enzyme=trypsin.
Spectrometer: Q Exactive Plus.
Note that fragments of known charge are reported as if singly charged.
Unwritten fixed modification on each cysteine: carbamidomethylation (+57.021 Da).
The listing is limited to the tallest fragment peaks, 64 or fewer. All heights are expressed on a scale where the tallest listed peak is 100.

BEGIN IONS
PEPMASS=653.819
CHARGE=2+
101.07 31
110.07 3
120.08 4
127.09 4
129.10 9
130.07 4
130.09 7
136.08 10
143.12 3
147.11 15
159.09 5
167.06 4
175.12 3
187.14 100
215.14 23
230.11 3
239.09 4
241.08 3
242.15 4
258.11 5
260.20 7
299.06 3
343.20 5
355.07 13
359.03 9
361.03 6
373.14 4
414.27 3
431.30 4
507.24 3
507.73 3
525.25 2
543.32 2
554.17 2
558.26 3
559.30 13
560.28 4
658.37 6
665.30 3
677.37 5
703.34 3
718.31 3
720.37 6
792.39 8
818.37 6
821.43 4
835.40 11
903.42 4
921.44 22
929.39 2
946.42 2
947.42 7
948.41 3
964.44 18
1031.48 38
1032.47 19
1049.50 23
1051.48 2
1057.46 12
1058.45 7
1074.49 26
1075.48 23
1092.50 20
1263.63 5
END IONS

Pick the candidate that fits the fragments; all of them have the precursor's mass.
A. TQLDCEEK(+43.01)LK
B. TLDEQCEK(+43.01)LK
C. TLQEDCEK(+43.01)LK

Which one? C, TLQEDCEK(+43.01)LK.

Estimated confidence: 0.90
Peak labels:
mz,ion
101.07,imm(Q)
129.10,y1-H2O+
130.09,y1-NH3+
147.11,y1+
187.14,a2+
215.14,b2+
230.11,internal QE-CO
242.15,internal LQ
258.11,internal QE
260.20,y2+
343.20,b3+
373.14,internal QED
414.27,y3-NH3+
431.30,y3+
543.32,y4-NH3+
720.37,y5+
818.37,y6-NH3+
835.40,y6+
947.42,y7-NH3+
964.44,y7+
1074.49,y8-H2O+
1075.48,y8-NH3+
1092.50,y8+